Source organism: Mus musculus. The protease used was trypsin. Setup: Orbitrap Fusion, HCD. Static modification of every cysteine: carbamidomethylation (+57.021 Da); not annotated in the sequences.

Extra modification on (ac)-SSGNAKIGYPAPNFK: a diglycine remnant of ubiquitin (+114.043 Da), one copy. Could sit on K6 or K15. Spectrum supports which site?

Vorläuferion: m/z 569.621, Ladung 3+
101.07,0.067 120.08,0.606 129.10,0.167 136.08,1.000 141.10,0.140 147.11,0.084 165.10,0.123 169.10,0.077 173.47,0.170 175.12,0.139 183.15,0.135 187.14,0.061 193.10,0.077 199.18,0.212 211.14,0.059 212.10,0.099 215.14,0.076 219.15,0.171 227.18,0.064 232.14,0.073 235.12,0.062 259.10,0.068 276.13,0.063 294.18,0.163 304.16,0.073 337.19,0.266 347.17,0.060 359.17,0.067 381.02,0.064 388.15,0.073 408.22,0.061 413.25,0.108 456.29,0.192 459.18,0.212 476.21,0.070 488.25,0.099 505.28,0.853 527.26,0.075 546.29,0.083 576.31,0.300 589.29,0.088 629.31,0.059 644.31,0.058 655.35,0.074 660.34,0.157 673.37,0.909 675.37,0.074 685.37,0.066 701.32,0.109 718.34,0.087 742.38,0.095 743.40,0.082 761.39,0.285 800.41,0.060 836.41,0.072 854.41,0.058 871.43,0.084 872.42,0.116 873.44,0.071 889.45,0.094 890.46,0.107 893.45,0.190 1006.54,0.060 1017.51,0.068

Fits K6, not K15: y4 at 505.28, y5 at 576.31 and y6 at 673.37. So it is K6: (ac)-SSGNAK(gg)IGYPAPNFK.

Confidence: secure
Peak identities:
immonium Y: 136.08
y6: 673.37
y4: 505.28
immonium F: 120.08
y5: 576.31
y6²⁺: 337.19
b5: 459.18
y8: 893.45
y1-H2O: 129.10
y2: 294.18
int. PA-CO: 141.10
b6: 701.32
int. K(gg)IG: 413.25
int. PN: 212.10
y4-NH3: 488.25
y1: 147.11
b8: 871.43
int. PA: 169.10
int. PAPNF: 527.26
b4: 388.15
int. SGN: 259.10
int. PNF: 359.17
y9: 1006.54